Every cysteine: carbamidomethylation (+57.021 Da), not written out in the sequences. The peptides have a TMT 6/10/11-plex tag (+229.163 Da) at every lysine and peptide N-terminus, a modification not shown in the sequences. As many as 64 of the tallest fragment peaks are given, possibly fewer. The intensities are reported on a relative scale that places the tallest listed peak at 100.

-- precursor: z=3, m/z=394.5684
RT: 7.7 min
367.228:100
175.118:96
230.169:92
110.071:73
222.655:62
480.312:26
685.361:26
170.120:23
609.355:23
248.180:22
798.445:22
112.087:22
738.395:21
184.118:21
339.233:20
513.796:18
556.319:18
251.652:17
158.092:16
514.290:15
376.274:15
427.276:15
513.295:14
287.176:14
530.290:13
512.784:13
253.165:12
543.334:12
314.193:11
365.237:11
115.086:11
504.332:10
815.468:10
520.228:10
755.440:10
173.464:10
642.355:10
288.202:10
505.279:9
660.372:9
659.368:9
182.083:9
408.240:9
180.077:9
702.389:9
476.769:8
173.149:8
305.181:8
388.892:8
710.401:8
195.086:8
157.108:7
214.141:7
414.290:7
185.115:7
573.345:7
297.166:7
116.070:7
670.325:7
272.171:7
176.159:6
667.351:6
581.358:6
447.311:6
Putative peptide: HLEEIRR
Match probability: 60%
Alternative assignments: HLEELRR [40%]
The I/L forms fit the peaks equally well.
Peak labels, taking the likeliest candidate: y1 175.118, y3++ 222.655, y4 573.345, y4++ 287.176, y5 702.389, y6 815.468, y6++ 408.240, b1 367.228, b1++ 184.118, b2 480.312, b3 609.355, b3++ 305.181, b4 738.395, y1-H2O 157.108, y1-NH3 158.092, y2-NH3 314.193, y3-NH3 427.276, y3-NH3++ 214.141, y4-NH3 556.319, y5-NH3 685.361, y6-NH3 798.445, a1 339.233, a3 581.358, a4 710.401, parent-NH3+++ 388.892, imm. H 110.071, imm. R-NH3 112.087, cleaved tag 230.169

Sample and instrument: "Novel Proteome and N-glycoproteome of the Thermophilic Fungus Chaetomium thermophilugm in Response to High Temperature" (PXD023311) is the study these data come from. Taxon: Thermochaetoides thermophila. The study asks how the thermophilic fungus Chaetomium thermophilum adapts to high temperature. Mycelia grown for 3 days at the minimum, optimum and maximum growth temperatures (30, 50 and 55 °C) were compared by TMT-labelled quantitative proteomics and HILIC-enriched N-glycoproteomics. Sample details: strain: CGMCC 3.17990; material: mycelium; medium: CCM medium; time: 3 days growth; temperature: 30, 50 and 55 °C mixed in one TMT set; fraction: 17. Digestion was done with trypsin. MS2 spectra: HCD, acquired on Q Exactive Plus.